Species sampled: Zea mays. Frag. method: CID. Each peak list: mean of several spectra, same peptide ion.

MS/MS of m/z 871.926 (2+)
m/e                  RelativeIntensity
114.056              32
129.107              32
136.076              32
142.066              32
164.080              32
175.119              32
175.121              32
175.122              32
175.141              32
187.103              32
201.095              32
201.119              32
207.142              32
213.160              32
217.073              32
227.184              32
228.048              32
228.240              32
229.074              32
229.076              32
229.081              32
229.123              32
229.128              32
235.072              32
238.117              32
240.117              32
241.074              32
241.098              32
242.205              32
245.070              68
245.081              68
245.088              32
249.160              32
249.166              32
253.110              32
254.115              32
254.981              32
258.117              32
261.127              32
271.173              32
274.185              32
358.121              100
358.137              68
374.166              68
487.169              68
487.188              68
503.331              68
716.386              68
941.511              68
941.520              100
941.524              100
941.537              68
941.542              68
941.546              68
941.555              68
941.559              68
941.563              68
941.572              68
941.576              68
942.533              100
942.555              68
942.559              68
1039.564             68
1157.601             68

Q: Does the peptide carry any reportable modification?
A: Yep: acetylation on the N-terminus.

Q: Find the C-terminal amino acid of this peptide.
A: R, that is, arginine.

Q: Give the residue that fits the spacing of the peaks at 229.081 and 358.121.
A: Observed difference: 129.040. Matching residue: glutamate (E). Residue mass: 129.043.

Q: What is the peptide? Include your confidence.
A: (+42.01)-ADEEVTDPKALLEDR (prob. 99%)

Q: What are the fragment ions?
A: 114.06 is b1, 175.12 is y1, 229.08 is b2, 358.12 is b3, 487.17 is b4, 716.39 is y6, 941.54 is y8, 1039.56 is y9-NH3, 1157.60 is y10

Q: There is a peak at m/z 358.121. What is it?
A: Peak m/z 358.121 -> b3: the first 3 residues (ADE), charge 1+.